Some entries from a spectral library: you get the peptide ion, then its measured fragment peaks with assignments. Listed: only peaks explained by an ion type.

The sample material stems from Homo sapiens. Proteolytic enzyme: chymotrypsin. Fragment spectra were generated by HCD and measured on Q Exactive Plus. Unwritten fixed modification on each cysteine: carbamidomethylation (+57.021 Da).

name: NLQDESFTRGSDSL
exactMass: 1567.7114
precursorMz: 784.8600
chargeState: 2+
m_z: [101.071, 102.055, 120.081, 132.102, 200.139, 201.123, 203.066, 219.134, 228.134, 242.149, 244.092, 339.166, 356.192, 373.135, 454.191, 634.312, 662.294, 671.294, 735.363, 776.350, 882.427, 969.464, 1080.499, 1091.500, 1098.504, 1195.513, 1213.532, 1323.568, 1324.570, 1341.590]
i: [303, 71, 121, 105, 999, 95, 74, 170, 329, 100, 131, 75, 249, 73, 41, 124, 245, 53, 245, 63, 232, 397, 85, 52, 288, 52, 634, 77, 166, 379]
annotation: ["Q immonium", "E immonium", "F immonium", "y1+", "a2+", "y2-H2O+", "internal SD", "y2+", "b2+", "internal LQ", "internal QD", "b3-NH3+", "b3+", "internal QDE", "b4-NH3+", "y6+", "y12-H2O++", "y12++", "y7+", "precursor-NH3++", "y8+", "y9+", "y10-H2O+", "b9+", "y10+", "y11-H2O+", "y11+", "y12-H2O+", "y12-NH3+", "y12+"]
Reliability: 99%

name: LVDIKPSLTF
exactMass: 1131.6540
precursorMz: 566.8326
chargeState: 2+
m_z: [120.081, 166.086, 185.092, 185.164, 201.123, 213.159, 215.138, 242.185, 249.122, 267.133, 280.164, 298.175, 328.186, 399.223, 413.276, 426.271, 441.269, 454.266, 546.291, 564.301, 674.386, 753.452, 805.480, 866.531, 902.498, 920.506, 967.583, 1019.578]
i: [394, 420, 28, 999, 54, 265, 28, 22, 35, 182, 54, 74, 222, 110, 46, 85, 30, 28, 61, 344, 27, 30, 98, 57, 43, 359, 35, 43]
annotation: ["F immonium", "y1+", "internal PS", "a2+", "internal SL", "b2+", "internal LT", "internal IK", "y2-H2O+", "y2+", "internal PSL-H2O", "internal PSL", "b3+", "internal PSLT", "a4+", "internal IKPS", "b4+", "internal DIKP", "y5-H2O+", "y5+", "y6-H2O+", "b7+", "y7+", "b8+", "y8-H2O+", "y8+", "b9+", "y9+"]
Reliability: 99%

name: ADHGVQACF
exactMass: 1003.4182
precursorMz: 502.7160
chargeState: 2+
m_z: [101.071, 110.072, 120.081, 133.043, 166.086, 195.088, 204.080, 232.075, 304.643, 306.120, 308.105, 324.130, 326.117, 340.161, 363.141, 381.150, 422.212, 452.224, 462.211, 480.219, 580.281, 590.267, 591.250, 608.278, 651.323, 661.301, 662.286, 679.315, 811.353, 822.318, 839.346]
i: [148, 160, 999, 806, 788, 61, 56, 186, 105, 69, 126, 119, 342, 147, 39, 262, 41, 154, 66, 348, 37, 49, 56, 529, 126, 90, 79, 589, 82, 54, 160]
annotation: ["Q immonium", "H immonium", "F immonium", "C(cam) immonium", "y1+", "internal HG", "internal AC-CO", "internal AC", "b6++", "b3-H2O+", "y2-H2O+", "b3+", "y2+", "b7++", "b4-H2O+", "b4+", "internal HGVQ", "a5+", "b5-H2O+", "b5+", "a6+", "b6-H2O+", "b6-NH3+", "b6+", "a7+", "b7-H2O+", "b7-NH3+", "b7+", "a8+", "b8-NH3+", "b8+"]
Reliability: 99%